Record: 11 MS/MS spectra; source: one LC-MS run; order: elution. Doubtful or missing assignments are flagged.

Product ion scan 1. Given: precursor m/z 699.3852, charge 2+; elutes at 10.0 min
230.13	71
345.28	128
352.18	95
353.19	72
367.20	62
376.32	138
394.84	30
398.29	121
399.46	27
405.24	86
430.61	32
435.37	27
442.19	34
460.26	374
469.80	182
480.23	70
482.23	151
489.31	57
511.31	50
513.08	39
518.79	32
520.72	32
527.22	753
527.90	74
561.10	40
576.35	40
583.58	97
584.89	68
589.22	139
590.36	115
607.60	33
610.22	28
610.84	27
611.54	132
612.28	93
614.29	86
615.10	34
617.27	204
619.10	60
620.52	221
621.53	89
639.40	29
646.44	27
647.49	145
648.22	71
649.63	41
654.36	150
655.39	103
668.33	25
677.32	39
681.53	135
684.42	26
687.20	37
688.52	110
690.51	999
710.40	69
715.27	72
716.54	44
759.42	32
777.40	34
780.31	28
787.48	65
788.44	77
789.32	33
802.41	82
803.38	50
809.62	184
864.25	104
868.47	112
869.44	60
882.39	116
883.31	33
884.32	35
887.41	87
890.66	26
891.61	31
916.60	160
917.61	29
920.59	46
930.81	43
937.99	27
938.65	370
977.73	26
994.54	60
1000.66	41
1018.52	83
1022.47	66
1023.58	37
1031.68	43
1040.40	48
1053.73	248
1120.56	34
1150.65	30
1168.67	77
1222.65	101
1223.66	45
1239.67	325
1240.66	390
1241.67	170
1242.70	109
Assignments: no assignments
ID: no reliable match

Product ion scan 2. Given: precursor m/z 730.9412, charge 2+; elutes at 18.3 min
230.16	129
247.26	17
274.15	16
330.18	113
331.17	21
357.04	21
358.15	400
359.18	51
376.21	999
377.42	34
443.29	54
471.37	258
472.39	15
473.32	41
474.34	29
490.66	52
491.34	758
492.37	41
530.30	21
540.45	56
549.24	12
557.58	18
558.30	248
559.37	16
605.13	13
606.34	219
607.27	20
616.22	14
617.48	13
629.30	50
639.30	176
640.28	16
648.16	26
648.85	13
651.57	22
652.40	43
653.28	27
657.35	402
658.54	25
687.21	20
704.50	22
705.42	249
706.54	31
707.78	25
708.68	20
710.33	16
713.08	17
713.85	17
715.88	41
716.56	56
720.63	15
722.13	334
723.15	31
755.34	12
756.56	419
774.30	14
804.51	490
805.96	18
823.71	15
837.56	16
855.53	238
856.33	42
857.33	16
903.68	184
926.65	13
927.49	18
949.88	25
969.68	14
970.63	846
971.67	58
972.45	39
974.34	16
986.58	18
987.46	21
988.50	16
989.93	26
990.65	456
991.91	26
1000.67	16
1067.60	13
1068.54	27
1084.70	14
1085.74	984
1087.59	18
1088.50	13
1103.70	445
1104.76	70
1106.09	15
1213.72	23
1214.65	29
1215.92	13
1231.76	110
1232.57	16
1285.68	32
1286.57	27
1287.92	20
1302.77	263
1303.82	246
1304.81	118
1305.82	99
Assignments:
y1 +K(tmt): 376.21
y2 +D: 491.34
y3 +D: 606.34
y4 +V: 705.42
y5 +V: 804.51
y6 +V: 903.68
y7 +S: 990.65
y8 +L: 1103.70
b1 +(tmt)-Q: 358.15
b2 +L: 471.37
b3 +S: 558.30
b4 +V: 657.35
b5 +V: 756.56
b6 +V: 855.53
b7 +D: 970.63
b8 +D: 1085.74
y2-H2O: 473.32
b3-H2O: 540.45
b4-H2O: 639.30
b8-NH3: 1068.54
a1: 330.18
a3: 530.30
p-H2O^2: 722.13
b1 13C: 359.18
b2 13C: 472.39
y2 13C: 492.37
b3 13C: 559.37
y3 13C: 607.27
b4-H2O 13C: 640.28
b4 13C: 658.54
y4 13C: 706.54
b7 13C: 971.67
y8 13C: 1104.76
ID: (tmt)-QLSVVVDDK(tmt)
Confidence in the match: confident
Competing matches: nothing close
Modified residues: a TMT 6/10/11-plex tag on the N-terminus and a TMT 6/10/11-plex tag on K9
Calculated mass: 1459.8652 Da

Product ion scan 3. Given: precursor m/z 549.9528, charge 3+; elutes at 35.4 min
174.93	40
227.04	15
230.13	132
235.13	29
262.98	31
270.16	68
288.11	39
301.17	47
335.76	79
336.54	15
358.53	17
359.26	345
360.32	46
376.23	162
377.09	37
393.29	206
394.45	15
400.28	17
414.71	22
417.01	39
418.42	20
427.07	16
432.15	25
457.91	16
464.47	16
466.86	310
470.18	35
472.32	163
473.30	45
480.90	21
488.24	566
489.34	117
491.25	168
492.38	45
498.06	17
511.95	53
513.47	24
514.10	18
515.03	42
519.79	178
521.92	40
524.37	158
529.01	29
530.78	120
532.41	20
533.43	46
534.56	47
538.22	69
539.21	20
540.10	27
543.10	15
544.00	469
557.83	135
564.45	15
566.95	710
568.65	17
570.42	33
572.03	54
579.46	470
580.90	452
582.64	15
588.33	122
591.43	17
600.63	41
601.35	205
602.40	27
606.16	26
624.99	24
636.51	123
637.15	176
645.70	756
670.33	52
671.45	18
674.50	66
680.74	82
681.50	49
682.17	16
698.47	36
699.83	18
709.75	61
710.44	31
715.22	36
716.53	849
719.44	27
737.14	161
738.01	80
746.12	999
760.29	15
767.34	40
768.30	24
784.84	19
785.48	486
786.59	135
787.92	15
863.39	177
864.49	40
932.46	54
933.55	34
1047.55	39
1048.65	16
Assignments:
y4: 488.24
y6 +S(-h2o)L: 670.33
y6^2: 335.76
y7 +D: 785.48
y7^2: 393.29
y8 +F: 932.46
y8^2: 466.86
b2 +(tmt)-EI: 472.32
b4 +ED: 716.53
b5 +F: 863.39
b8^2 +DS(-h2o)L: 580.90
b10^2 +EA: 680.74
y2-H2O: 270.16
b4-H2O: 698.47
y3 or b1: 359.26
b7^2 or y9^2: 524.37
y5 or b3: 601.35
b9-H2O^2 or y11-H2O^2: 636.51
y11^2 or b9^2: 645.70
p-H2O^3: 544.00
b2 13C: 473.30
y4 13C: 489.34
y6 13C: 671.45
y7 13C: 786.59
b5 13C: 864.49
y8 13C: 933.55
ID: (tmt)-EIEDFDS(-h2o)LEALR
Confidence in the match: possible
Competing matches: (tmt)-EIEDFD(-h2o)SLEALR, unlikely

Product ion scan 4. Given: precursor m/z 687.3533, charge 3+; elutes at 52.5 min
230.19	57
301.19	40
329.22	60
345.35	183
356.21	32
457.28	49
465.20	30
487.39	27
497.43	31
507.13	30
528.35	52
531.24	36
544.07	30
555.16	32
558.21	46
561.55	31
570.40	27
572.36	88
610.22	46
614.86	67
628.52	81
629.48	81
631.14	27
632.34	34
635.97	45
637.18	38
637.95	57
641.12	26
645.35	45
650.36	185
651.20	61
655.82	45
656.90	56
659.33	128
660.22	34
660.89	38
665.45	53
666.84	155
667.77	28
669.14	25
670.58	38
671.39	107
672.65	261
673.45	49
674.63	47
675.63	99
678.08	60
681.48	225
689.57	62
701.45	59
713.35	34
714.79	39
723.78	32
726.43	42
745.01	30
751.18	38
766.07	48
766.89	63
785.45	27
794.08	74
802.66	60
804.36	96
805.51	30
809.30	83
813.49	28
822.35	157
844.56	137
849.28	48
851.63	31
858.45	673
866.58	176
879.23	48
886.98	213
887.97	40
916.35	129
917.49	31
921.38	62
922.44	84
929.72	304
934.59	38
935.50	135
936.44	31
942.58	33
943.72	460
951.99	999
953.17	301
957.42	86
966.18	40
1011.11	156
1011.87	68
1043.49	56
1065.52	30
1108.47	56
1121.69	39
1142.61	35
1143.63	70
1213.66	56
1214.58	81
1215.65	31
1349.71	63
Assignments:
y5: 531.24
y6 +T: 632.34
y12^2: 701.45
y13^2 +M: 766.89
y15^2 +QA: 866.58
b1 +(tmt)-V: 329.22
b3 +QA: 528.35
b4 +M: 659.33
b5 +Y: 822.35
b6 +I: 935.50
b7 +W: 1121.69
b13^2: 858.45
b14^2 +G: 886.98
b15^2 +L: 943.72
y7-H2O: 671.39
y8-NH3: 809.30
y9-NH3: 922.44
b5-H2O: 804.36
a1: 301.19
y3 or y7^2: 345.35
p-H2O^3: 681.48
b4 13C: 660.22
b5-H2O 13C: 805.51
b6 13C: 936.44
ID: (tmt)-VQAMYIWIDGTGEGLR with a sodium ion in place of a proton (+21.982 Da); the site is not settled
Confidence in the match: probable
Competing matches: nothing close

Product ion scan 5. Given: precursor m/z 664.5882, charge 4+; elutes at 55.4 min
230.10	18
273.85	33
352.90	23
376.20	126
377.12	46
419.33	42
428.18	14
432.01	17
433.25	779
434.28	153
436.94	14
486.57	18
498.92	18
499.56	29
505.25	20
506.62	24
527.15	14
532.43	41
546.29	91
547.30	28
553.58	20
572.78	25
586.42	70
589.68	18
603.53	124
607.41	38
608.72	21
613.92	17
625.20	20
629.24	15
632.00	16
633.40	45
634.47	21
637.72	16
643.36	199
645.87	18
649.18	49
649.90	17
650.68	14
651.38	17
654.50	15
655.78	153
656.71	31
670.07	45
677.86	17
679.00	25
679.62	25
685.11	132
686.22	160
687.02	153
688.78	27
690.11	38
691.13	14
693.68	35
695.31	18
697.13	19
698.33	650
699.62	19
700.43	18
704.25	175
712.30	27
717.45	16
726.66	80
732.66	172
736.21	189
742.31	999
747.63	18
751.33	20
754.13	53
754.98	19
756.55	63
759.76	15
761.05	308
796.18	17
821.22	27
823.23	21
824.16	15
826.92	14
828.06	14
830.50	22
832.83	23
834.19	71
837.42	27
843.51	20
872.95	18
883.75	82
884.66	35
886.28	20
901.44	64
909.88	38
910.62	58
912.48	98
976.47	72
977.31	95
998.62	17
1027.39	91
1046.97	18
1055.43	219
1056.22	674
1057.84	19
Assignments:
y1 +K(tmt): 376.20
y2 +G: 433.25
y3 +I: 546.29
y4 +G: 603.53
y5 +T: 704.25
y7 +GE(na): 912.48
y12^2: 756.55
y14^2 +C(cam)F: 909.88
b3 +(tmt)-STS: 505.25
b4 +Q: 633.40
b10^2: 686.22
b15^2: 976.47
b16^2 +T: 1027.39
b17^2 +G: 1055.43
y1 13C: 377.12
y2 13C: 434.28
y3 13C: 547.30
b4 13C: 634.47
ID: (tmt)-STSQGFC(cam)FNILC(cam)VGETGIGK(tmt) with a sodium ion in place of a proton (+21.982 Da); the site is not settled
Confidence in the match: probable
Competing matches: nothing close

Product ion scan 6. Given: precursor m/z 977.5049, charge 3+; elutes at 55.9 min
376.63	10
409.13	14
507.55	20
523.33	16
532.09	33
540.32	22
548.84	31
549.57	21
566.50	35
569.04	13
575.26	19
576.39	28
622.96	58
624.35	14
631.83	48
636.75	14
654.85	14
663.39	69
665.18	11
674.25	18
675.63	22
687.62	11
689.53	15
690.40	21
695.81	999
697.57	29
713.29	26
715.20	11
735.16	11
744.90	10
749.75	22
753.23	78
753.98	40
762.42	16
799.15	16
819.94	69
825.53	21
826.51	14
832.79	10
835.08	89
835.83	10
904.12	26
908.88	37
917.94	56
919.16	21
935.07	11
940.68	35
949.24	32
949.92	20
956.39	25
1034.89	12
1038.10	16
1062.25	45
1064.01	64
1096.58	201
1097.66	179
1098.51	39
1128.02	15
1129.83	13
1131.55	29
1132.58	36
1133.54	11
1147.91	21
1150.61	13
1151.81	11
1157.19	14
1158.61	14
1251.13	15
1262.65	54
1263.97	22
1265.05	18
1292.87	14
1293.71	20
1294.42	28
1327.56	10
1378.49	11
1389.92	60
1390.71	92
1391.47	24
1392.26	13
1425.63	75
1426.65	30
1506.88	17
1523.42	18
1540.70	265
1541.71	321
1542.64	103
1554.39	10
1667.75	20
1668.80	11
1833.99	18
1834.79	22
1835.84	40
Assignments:
y7: 1096.58
y7^2: 548.84
y10^2 +PPV: 695.81
y12 +YD: 1667.75
b9: 1262.65
b10 +Y: 1425.63
b10^2: 713.29
b11 +D: 1540.70
y12-H2O^2: 825.53
b8-H2O: 1131.55
b8-NH3: 1132.58
b8-NH3 13C: 1133.54
b10 13C: 1426.65
y12 13C: 1668.80
ID: (tmt)-SQEDPYLSIYDPPVPDFTIM(ox)K(tmt) via the M+1 peak
Confidence in the match: confident
Competing matches: nothing close
Modified residues: a TMT 6/10/11-plex tag on the N-terminus, oxidation on M20 and a TMT 6/10/11-plex tag on K21
Calculated mass: 2928.4873 Da

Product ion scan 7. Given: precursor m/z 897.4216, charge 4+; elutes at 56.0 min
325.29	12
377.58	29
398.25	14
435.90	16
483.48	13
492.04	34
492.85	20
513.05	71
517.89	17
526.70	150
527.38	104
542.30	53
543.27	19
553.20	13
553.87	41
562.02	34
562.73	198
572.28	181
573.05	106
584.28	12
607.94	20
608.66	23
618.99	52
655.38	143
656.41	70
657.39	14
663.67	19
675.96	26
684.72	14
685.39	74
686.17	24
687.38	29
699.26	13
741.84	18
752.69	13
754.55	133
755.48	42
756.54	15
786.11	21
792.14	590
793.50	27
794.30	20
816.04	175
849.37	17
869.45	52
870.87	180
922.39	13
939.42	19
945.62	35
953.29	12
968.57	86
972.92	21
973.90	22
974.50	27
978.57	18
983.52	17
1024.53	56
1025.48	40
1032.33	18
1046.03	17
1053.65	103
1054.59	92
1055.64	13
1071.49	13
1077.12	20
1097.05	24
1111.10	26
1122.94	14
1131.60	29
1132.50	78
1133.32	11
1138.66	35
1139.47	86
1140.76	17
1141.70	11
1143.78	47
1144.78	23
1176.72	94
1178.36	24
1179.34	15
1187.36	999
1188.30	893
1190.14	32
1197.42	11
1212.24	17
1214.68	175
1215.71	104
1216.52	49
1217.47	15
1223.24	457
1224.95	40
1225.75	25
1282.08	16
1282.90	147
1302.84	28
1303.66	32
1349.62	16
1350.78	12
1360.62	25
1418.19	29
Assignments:
y6: 685.39
y9 +PNQ: 1024.53
y10 +D: 1139.47
y17^2: 1053.65
y19^2 +GL: 1138.66
y20^2 +P: 1187.36
b4: 542.30
b5 +L: 655.38
b6 +V: 754.55
b7 +D: 869.45
b9^2 +NC(cam): 572.28
b10 +A: 1214.68
b19^2: 1131.60
b4 13C: 543.27
b5 13C: 656.41
b6 13C: 755.48
y9 13C: 1025.48
b10 13C: 1215.71
ID: (tmt)-ALGALVDNC(cam)APGLC(cam)PDWEAWDPNQPVENAR, carrying a sodium ion in place of a proton (+21.982 Da) at an undetermined site
Confidence in the match: probable
Competing matches: nothing close

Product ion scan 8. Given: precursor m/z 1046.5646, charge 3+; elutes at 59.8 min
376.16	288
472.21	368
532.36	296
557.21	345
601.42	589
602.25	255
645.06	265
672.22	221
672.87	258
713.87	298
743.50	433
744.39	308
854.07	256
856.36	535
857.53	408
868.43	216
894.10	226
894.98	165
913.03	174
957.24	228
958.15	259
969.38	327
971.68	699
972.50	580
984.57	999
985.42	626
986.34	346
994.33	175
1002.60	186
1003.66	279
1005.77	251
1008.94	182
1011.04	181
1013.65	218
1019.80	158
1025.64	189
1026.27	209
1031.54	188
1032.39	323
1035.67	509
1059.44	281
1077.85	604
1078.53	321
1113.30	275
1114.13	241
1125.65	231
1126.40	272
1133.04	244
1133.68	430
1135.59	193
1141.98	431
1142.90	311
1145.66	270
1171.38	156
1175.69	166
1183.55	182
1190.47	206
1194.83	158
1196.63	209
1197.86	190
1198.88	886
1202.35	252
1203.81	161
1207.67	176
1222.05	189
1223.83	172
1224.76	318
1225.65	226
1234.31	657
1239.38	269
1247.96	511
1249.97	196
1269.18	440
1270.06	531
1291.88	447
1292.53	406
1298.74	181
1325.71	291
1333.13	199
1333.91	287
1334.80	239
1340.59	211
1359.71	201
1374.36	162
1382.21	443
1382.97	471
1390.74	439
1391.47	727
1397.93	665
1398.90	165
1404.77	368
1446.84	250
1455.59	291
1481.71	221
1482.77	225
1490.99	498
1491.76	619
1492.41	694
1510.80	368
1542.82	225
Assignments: no assignments
ID: no reliable match

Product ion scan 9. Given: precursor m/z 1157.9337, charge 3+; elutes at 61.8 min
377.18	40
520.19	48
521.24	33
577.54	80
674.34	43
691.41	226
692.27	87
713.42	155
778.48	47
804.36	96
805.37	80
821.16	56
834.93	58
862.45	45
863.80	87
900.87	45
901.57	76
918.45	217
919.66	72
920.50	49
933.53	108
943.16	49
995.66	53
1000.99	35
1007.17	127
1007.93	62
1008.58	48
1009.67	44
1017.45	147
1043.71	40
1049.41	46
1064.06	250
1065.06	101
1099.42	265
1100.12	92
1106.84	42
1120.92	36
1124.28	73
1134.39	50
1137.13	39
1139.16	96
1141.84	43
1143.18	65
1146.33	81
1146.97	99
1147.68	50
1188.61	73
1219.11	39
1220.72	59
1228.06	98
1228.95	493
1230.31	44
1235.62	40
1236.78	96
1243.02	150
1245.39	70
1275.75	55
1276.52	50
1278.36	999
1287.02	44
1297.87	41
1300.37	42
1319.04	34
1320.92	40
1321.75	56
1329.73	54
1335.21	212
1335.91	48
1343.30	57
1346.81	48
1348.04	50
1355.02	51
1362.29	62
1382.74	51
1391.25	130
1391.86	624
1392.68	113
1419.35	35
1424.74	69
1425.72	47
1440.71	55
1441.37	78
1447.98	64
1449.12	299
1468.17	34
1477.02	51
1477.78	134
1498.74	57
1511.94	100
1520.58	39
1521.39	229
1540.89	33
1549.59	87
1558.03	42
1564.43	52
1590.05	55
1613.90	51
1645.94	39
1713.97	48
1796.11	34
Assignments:
y3 +SGK(tmt): 520.19
y5 +NG: 691.41
y6 +L: 804.36
y7 +N: 918.45
y8 +V: 1017.45
y9 +E: 1146.33
y10 +E: 1275.75
y11 +A: 1346.81
b6: 862.45
b11: 1424.74
b14^2 +MLG: 863.80
b17^2 +SAE: 1007.17
b19^2 +LA: 1099.42
b21^2 +EE: 1228.06
b24^2 +VNL: 1391.25
b16-H2O^2: 933.53
y5 13C: 692.27
b11 13C: 1425.72
ID: (tmt)-PVAHIDQFTADMLGSAELAEEVNLNGSGK(tmt)
Confidence in the match: confident
Competing matches: nothing close
Modified residues: a TMT 6/10/11-plex tag on the N-terminus and a TMT 6/10/11-plex tag on K29
Calculated mass: 3470.7757 Da

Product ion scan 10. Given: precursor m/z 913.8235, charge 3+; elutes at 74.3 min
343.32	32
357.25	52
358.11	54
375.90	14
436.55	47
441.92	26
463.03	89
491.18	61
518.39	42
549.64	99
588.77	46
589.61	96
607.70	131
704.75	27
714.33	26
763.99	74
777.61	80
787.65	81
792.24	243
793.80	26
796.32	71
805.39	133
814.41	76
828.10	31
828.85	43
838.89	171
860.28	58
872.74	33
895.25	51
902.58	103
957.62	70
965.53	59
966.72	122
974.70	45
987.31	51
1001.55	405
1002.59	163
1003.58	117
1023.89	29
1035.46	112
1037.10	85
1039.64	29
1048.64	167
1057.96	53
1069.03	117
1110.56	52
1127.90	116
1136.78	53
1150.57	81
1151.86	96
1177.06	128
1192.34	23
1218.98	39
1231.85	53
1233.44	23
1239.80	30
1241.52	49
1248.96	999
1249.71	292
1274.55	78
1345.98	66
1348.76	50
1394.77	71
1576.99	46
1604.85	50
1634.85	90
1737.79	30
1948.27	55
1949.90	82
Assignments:
y3 +IPQ: 357.25
y7: 792.24
b1 +(tmt)-L: 343.32
b8: 1035.46
b9 +D: 1150.57
b11 +PF: 1394.77
b14^2 +GTG: 805.39
b15 +Q: 1737.79
b17^2 +PL: 974.70
b20^2 +PPL: 1127.90
b21^2 +Q: 1192.34
b22^2 +I: 1248.96
b14-H2O^2: 796.32
b17-H2O^2: 965.53
b22-H2O^2: 1239.80
ID: (tmt)-LSSSFGNLDPFGTGQPLPPLQIPQ
Confidence in the match: probable
Competing matches: nothing close
Modified residues: a TMT 6/10/11-plex tag on the N-terminus
Calculated mass: 2738.4482 Da

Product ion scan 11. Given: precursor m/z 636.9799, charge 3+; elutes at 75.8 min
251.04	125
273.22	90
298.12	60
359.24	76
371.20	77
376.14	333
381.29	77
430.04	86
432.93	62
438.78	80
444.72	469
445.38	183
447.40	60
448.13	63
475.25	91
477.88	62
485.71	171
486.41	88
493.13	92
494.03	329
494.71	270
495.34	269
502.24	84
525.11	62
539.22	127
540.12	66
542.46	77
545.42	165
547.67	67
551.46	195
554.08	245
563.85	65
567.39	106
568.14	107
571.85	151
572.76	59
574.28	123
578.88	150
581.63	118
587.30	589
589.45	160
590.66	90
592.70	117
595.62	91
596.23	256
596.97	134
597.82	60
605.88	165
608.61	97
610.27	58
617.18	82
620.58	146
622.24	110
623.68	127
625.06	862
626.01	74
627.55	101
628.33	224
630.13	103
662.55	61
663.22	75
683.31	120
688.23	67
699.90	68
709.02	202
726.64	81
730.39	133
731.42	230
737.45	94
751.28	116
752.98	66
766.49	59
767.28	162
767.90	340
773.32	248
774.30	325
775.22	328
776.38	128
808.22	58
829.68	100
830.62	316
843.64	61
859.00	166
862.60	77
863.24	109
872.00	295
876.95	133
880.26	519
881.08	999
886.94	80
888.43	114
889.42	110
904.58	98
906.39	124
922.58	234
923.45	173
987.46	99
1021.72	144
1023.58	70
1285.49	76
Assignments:
y2 +TM: 251.04
y4 +EL: 493.13
y6 +IM: 737.45
y7 +A: 808.22
y8 +N: 922.58
b3 +(tmt)-NNS: 545.42
b5 +N(deam)D: 775.22
b6 +I: 888.43
b6^2: 444.72
b7 +V: 987.46
b7^2: 494.03
b8^2 +N: 551.46
b10 +AI: 1285.49
b11^2 +M: 709.02
b12^2 +E: 773.32
b14^2 +LT: 880.26
y4-H2O: 475.25
b8-H2O^2: 542.46
b11-H2O^2: 699.90
b5 13C: 776.38
y8 13C: 923.45
ID: (tmt)-NNSN(deam)DIVNAIMELTM
Confidence in the match: possible
Competing matches: (tmt)-N(deam)NSNDIVNAIMELTM, unlikely; (tmt)-NN(deam)SNDIVNAIMELTM, unlikely

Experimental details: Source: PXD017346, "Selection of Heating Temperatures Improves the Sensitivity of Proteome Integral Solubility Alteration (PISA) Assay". Sample organism: Homo sapiens. Conditions of this sample: material: cell line lysate. Protein cleavage by trypsin. Spectra were acquired by CID fragmentation; the instrument was Orbitrap Fusion. Fragment tolerance: 0.5 m/z.